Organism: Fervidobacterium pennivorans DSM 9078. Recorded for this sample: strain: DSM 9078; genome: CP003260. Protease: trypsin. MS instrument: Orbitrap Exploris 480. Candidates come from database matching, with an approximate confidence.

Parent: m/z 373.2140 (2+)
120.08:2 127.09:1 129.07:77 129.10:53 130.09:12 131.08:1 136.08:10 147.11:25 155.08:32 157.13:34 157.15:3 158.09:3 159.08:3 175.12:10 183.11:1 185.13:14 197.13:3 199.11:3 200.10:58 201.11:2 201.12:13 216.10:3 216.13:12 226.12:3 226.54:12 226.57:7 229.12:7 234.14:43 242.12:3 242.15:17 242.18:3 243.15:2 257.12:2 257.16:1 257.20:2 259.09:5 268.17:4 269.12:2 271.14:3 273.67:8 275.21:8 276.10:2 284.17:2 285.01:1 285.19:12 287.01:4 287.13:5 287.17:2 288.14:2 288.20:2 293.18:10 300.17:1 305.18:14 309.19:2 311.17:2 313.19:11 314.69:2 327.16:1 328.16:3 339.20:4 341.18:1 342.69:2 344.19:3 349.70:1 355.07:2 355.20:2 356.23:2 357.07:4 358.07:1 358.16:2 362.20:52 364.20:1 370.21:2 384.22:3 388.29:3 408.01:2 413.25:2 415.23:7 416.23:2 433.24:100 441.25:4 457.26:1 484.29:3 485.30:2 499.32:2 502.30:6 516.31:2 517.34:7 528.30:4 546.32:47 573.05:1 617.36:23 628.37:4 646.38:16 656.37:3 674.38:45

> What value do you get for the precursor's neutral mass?
Taking the proton mass 1.00728 off the m/z and then multiplying by 2 gives 744.413 Da.

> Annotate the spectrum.
129.07,b2
129.10,y1-18
130.09,y1-17
131.08,internal AS-28
147.11,y1
157.13,internal AL-28
159.08,internal AS
185.13,internal AL
200.10,b3
216.10,internal GAS
216.13,y2-18
234.14,y2
242.15,internal GAL
273.67,y6^2
285.19,a4
287.13,internal AGAS
287.17,y3-18
305.18,y3
309.19,y7^2
313.19,b4
344.19,y4-18
356.23,a5
362.20,y4
384.22,b5
413.25,a6
415.23,y5-18
433.24,y5
441.25,b6
546.32,y6
617.36,y7
656.37,y8-18
674.38,y8

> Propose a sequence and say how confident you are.
AGALAGASK [secure]